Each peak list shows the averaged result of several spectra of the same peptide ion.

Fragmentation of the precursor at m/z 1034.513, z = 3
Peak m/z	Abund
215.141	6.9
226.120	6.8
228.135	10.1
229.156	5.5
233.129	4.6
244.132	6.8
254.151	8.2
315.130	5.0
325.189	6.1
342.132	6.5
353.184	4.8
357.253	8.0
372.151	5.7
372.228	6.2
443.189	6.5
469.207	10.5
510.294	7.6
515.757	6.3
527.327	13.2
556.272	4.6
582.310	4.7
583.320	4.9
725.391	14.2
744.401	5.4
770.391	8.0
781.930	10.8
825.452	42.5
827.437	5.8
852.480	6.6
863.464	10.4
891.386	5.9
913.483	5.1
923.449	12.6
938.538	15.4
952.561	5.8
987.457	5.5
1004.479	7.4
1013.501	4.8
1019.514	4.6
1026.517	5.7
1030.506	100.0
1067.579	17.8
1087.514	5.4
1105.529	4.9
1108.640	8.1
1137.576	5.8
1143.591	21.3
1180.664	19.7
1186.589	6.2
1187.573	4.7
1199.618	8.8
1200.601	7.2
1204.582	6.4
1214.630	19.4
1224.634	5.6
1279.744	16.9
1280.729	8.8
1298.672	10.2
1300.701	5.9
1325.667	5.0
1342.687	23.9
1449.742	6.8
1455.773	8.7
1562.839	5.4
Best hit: ASLFDNQDITVADQQIQALPYSTMYLR
Match confidence: 90%
PTMs: none
Molecular formula: C137H213N35O45S
Calculated monoisotopic mass: 3100.5176 Da
Matched intensity: 40%
Backbone bonds with an ion: 11 of 26
From protein: Uncharacterized lipoprotein GfcB (gfcB, P75884)
Residues: 29-55
Species: Escherichia coli
Matched peaks: 254.151 = b3-H2O | 315.130 = int. ADQ | 372.151 = int. DQQ | 443.189 = int. ADQQ | 515.757 = y8²⁺ | 582.310 = y4 | 770.391 = y6 | 891.386 = b8 | 1004.479 = b9 | 1030.506 = y8 | 1087.514 = b10-H2O | 1105.529 = b10 | 1143.591 = y9 | 1186.589 = b11-H2O | 1187.573 = b11-NH3 | 1204.582 = b11 | 1214.630 = y10 | 1325.667 = y11-NH3 | 1342.687 = y11 | 1455.773 = y12

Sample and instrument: Taxonomy: Escherichia coli. Fragmented using HCD.